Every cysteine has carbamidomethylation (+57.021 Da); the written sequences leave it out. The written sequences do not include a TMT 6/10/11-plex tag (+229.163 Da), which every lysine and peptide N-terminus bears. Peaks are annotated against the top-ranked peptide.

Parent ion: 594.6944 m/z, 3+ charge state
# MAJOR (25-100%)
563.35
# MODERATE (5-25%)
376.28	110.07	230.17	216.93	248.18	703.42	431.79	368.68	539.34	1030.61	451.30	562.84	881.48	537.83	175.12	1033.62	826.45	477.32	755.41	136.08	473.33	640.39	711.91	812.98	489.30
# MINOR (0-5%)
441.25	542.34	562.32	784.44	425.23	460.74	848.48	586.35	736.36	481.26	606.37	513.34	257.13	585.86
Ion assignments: 175.12 = y1 | 784.44 = y7 | 881.48 = y8 | 441.25 = y8^2 | 451.30 = b4^2 | 539.34 = b6-H2O^2 | 703.42 = b9-H2O^2 | 230.17 = intact tag
Call: KLSNPPQAEAIR, probable
Mods: only the fixed ones
Elemental formula: C73[13C]8H138N20[15N]2O22
Cleavages seen: 3 of 11
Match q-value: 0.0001
Species: Rattus norvegicus

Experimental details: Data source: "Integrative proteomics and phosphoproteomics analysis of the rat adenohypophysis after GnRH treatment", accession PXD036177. Origin (species): Rattus norvegicus. Peptides were produced with trypsin as the protease. Recorded with HCD fragmentation (instrument: Q Exactive HF).